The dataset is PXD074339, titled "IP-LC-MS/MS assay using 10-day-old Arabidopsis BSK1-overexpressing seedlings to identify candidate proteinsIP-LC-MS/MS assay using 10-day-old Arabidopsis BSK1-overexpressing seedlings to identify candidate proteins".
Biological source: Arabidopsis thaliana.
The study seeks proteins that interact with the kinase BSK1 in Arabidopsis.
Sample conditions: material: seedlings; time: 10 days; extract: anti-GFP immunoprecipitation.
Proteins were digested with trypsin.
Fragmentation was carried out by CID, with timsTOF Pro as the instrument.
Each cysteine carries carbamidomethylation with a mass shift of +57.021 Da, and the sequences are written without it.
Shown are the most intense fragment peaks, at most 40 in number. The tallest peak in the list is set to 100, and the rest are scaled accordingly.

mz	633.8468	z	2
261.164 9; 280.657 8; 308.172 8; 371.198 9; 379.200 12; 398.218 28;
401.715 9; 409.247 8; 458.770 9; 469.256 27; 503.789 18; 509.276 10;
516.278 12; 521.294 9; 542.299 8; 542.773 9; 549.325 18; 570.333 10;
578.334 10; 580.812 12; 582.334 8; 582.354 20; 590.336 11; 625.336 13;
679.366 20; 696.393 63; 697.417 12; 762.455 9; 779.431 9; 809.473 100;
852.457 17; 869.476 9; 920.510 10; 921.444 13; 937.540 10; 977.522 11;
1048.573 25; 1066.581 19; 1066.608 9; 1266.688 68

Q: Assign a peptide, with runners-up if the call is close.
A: SLEQLNIAHNK
Match confidence: 99%

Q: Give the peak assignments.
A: 261.16 y2, 371.20 int(LEQ), 398.22 y3, 469.26 y4, 582.33 y5, 590.34 y10 2+, 625.34 precursor-NH3 2+, 679.37 y6-NH3, 696.39 y6, 809.47 y7, 852.46 b8-NH3, 869.48 b8, 920.51 y8-NH3, 937.54 y8, 1048.57 y9-H2O, 1066.58 y9, 1266.69 precursor

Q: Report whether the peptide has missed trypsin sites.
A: No, none.

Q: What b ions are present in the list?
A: b8.